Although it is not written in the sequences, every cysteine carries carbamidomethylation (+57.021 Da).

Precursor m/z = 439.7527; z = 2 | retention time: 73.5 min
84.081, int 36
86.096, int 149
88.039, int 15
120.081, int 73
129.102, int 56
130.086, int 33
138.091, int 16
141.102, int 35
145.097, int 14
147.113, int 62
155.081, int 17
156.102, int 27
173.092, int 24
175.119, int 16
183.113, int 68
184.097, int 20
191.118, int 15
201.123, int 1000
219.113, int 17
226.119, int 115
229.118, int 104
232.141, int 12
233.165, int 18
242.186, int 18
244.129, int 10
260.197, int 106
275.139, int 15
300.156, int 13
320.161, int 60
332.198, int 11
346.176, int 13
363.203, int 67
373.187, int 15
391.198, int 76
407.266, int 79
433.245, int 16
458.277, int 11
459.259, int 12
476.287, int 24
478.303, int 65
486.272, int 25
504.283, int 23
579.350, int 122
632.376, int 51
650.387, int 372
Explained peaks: 147.113: y1 +K, 260.197: y2 +L, 407.266: y3 +F, 478.303: y4 +A, 579.350: y5 +T, 650.387: y6 +A, 229.118: b2 +DL, 300.156: b3 +A, 129.102: y1-H2O, 130.086: y1-NH3, 242.186: y2-H2O, 632.376: y6-H2O, 88.039: a1, 201.123: a2, 145.097: internal AT-CO, 155.081: internal AT-H2O, 173.092: internal AT, 191.118: internal AF-CO, 219.113: internal AF, 226.119: internal ATA-H2O, 244.129: internal ATA, 320.161: internal TAF, 332.198: internal AFL, 391.198: internal ATAF, 433.245: internal TAFL, 84.081: imm. K-NH3, 86.096: imm. L/I, 120.081: imm. F
Peptide call: DLATAFLK
Conf.: 0.99
Other candidates: none
Calculated monoisotopic mass: 877.4909 Da; Precursor mass error: -0.1 ppm; Intensity explained: 87%; Bond coverage: 6 of 7; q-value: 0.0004; Protein: Chloroplast stem-loop binding protein of 41 kDa b (KIW84_030679, A0A9D4XT18)

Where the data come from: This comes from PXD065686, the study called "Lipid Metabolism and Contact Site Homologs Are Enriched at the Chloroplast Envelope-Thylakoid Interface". Species of origin: Lathyrus oleraceus. The study asks how lipids move from the chloroplast envelope to the thylakoid membrane, testing for direct membrane contacts. Pea chloroplast membranes were split into inner envelope and thylakoid fractions and then separated on continuous sucrose gradients. Serial gradient fractions were profiled by proteomics to find proteins enriched in an intermediate-density membrane population. Conditions of this sample: material: chloroplast membrane fraction; extract: sucrose gradient membrane fraction, in-gel tryptic digest. Protein digestion was performed with trypsin. Recorded on Orbitrap Eclipse.